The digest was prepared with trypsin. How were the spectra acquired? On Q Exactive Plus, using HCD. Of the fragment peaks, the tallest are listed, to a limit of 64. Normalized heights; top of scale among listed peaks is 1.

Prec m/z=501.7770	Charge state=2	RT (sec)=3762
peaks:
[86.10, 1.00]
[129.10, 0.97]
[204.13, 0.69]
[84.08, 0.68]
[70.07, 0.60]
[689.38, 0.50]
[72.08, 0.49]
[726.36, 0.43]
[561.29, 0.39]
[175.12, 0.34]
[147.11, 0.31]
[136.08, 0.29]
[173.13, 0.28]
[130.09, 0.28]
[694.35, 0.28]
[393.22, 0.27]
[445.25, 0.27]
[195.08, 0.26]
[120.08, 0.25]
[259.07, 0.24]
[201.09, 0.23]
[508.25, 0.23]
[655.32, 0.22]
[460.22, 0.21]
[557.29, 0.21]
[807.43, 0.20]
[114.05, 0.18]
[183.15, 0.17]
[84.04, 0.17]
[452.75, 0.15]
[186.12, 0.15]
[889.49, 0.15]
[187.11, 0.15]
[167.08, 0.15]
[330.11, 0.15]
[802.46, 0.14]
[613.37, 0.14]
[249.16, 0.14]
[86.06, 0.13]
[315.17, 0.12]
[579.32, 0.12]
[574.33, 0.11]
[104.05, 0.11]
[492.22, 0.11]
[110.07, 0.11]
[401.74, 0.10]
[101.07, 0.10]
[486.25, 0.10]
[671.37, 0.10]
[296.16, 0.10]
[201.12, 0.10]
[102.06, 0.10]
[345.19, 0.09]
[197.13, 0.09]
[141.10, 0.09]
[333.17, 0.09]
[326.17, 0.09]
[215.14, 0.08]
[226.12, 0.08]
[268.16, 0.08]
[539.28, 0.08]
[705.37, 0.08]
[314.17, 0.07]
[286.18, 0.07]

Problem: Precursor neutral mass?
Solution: Applying (m/z − 1.00728) × 2 yields 1001.539 Da.

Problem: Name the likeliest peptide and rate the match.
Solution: {"[Acetyl]-ASLKDLEGK": 0.99}

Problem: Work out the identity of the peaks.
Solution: 84.04 imm(E-H2O), 84.08 imm(K-NH3), 86.06 a1, 86.10 imm(L/I), 102.06 imm(E), 114.05 b1, 129.10 y1-H2O, 130.09 y1-NH3, 147.11 y1, 186.12 y2-H2O, 187.11 y2-NH3, 201.09 b2, 204.13 y2, 286.18 a3, 296.16 b3-H2O, 314.17 b3, 315.17 y3-H2O, 333.17 y3, 345.19 y6(2+), 393.22 y7-NH3(2+), 401.74 y7(2+), 445.25 y8(2+), 486.25 int(KDLE), 539.28 b5-H2O, 557.29 b5, 561.29 y5, 671.37 y6-H2O, 689.38 y6, 802.46 y7, 889.49 y8